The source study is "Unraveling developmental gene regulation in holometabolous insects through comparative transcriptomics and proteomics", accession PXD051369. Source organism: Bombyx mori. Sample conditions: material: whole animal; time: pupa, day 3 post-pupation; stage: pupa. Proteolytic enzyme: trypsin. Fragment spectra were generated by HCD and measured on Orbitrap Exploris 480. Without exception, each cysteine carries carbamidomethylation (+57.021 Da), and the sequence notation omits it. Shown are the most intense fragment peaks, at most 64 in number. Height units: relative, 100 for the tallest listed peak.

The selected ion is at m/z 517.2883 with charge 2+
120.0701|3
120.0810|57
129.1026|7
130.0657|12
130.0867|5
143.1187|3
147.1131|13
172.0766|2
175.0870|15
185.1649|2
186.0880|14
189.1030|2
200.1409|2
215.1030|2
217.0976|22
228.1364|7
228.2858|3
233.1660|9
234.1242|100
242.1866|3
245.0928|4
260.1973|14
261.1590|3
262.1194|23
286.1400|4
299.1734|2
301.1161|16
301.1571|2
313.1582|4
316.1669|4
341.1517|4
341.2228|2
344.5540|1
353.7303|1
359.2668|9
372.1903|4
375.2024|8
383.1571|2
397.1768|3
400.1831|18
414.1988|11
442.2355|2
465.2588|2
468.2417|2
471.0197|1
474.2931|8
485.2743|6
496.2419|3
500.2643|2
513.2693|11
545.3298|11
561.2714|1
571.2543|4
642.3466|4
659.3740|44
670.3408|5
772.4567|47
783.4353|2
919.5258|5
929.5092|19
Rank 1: NFINADVLK
Conf.: confident, 99%
Elemental formula: C47H76N12O14 | Monoisotopic mass: 1032.5604 Da | Mass error: +1.6 ppm | Explained intensity: 75% | Measured neutral mass: 1032.562 Da | Residues whose order the peaks leave open: none
Fragment ions:
147.1131  y1
260.1973  y2
359.2668  y3
474.2931  y4
545.3298  y5
659.3740  y6
772.4567  y7
919.5258  y8
262.1194  b2
375.2024  b3
129.1026  y1-H2O
130.0867  y1-NH3
242.1866  y2-H2O
642.3466  y6-NH3
245.0928  b2-NH3
234.1242  a2
186.0880  NA internal
200.1409  IN-CO internal
215.1030  DV internal
228.1364  IN internal
233.1660  FI-CO internal
261.1590  FI internal
286.1400  ADV internal
299.1734  INA internal
301.1161  NAD internal
400.1831  NADV internal
414.1988  INAD internal
120.0810  F immonium